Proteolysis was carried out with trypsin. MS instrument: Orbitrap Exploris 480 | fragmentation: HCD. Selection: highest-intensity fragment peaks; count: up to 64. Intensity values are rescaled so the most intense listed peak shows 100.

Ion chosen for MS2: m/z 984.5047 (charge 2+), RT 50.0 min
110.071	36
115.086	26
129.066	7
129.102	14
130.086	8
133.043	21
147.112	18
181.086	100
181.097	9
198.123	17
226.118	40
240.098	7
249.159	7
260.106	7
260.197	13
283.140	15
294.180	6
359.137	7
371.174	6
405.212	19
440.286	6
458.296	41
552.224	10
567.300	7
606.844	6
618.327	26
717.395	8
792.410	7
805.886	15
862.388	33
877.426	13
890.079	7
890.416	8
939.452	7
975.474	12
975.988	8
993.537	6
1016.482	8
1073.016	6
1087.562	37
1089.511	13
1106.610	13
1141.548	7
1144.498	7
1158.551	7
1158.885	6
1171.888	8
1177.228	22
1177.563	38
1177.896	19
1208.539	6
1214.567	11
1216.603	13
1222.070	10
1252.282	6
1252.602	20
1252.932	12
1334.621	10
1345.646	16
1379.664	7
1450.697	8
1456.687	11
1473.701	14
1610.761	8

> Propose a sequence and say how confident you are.
#1 IYQIAK[+162.0528]NLPNVC[+57.0215]NMK, probability 90%

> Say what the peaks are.
y1-H2O 129.102
y1-NH3 130.086
imm. C(cam) 133.043
y1 147.112
a2 249.159
b3 405.212
y4 552.224
y7 862.388
y8 975.474
parent-NH3 2+ 975.988
y9 1089.511
b8 1106.610
y10 1379.664
y11 1450.697